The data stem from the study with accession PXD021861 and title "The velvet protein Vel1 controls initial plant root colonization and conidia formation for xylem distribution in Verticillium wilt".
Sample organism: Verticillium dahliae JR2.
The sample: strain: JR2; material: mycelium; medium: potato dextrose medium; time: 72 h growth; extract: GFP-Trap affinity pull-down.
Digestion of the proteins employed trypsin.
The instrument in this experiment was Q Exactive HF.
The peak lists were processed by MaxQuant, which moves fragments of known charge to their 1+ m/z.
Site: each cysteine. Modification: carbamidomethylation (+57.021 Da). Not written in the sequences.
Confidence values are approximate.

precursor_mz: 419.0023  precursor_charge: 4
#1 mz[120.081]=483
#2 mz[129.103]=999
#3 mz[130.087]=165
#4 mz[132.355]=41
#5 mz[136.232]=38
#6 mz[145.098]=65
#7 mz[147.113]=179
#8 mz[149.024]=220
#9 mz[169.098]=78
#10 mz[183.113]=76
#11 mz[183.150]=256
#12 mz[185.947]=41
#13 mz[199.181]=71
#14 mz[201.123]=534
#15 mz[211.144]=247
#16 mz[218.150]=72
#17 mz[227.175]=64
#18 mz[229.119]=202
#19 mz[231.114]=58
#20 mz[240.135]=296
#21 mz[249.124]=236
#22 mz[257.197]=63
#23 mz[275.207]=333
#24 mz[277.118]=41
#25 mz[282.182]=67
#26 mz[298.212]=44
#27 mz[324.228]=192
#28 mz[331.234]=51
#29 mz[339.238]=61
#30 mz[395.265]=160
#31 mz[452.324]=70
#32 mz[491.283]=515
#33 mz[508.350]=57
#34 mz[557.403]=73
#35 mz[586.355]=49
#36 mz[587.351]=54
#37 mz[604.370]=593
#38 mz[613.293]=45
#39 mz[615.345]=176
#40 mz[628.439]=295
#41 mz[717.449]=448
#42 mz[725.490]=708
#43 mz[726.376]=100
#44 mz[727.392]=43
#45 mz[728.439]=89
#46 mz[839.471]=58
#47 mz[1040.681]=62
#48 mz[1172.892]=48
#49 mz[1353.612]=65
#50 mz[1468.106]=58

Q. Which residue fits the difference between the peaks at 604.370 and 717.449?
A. Difference 113.079, in line with leucine or isoleucine (L/I) (residue mass 113.084).

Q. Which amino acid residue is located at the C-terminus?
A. K, lysine.

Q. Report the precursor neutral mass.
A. By the relation M = (m/z − 1.00728) × 4, M is 1671.980 Da.

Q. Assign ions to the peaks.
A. 129.10 [y1-H2O] | 604.37 [y5] | 201.12 [a2] | 491.28 [y4] | 120.08 [imm. F] | 717.45 [y6] | 275.21 [y2] | 183.15 [internal PL-CO] | 211.14 [internal PL] | 249.12 [internal EF-CO] | 229.12 [b2] | 324.23 [internal PLI] | 147.11 [y1] | 130.09 [y1-NH3] | 199.18 [internal LI-CO] | 452.32 [internal KPLI] | 227.18 [internal LI] | 257.20 [y2-H2O] | 1040.68 [y9] | 339.24 [internal KPL] | 587.35 [y5-NH3] | 586.36 [y5-H2O] | 277.12 [internal EF]

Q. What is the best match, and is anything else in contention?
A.
1. VEFEKPLILLSEKK	firm, 99%

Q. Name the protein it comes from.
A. Heat shock protein 60 (BJF96_g241, A0AA44WSX1), residues 244 to 257; it is shared, with other genes numbering 1.

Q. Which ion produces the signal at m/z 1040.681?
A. The signal at m/z 1040.681 is annotated y9: the last 9 residues (PLILLSEKK), charge 1+.

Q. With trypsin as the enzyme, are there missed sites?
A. After K13; 1 in total.

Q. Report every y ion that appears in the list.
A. y1, y2, y4, y5, y6 and y9.